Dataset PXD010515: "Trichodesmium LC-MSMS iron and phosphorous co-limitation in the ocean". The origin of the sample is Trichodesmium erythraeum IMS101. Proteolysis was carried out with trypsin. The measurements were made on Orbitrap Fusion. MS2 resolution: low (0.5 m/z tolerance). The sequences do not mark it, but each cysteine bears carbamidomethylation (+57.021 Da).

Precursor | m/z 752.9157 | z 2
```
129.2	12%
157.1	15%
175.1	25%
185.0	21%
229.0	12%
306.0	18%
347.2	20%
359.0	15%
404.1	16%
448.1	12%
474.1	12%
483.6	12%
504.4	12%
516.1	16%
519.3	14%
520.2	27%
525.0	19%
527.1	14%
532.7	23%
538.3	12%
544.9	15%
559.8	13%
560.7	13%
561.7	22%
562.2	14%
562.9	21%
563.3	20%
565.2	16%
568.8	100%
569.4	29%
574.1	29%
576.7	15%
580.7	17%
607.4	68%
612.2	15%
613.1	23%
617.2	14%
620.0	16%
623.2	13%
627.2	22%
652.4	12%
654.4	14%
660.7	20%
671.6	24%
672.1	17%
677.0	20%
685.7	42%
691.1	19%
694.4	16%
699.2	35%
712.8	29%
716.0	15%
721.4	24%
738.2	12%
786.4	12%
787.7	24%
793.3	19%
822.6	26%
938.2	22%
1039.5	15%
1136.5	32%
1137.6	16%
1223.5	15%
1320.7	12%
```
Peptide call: LAPSPTGNLHIGTAR
Probability: 99%
Intensity explained: 28%; Bond coverage: 9 of 14; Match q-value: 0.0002; Organism: Trichodesmium erythraeum; Residues the ladder does not order: L1-A2, T6-N8, H10-I11, T13-A14
Assignments: 157.1 = a2 or y1-18 | 175.1 = y1 | 185.0 = b2 | 347.2 = y3 | 404.1 = y4 | 448.1 = b5-18 | 520.2 = y10^2 | 568.8 = y11^2 | 612.2 = y12^2 | 654.4 = y6 | 738.2 = b8 | 1039.5 = y10 | 1136.5 = y11 | 1137.6 = y11+i | 1223.5 = y12 | 1320.7 = y13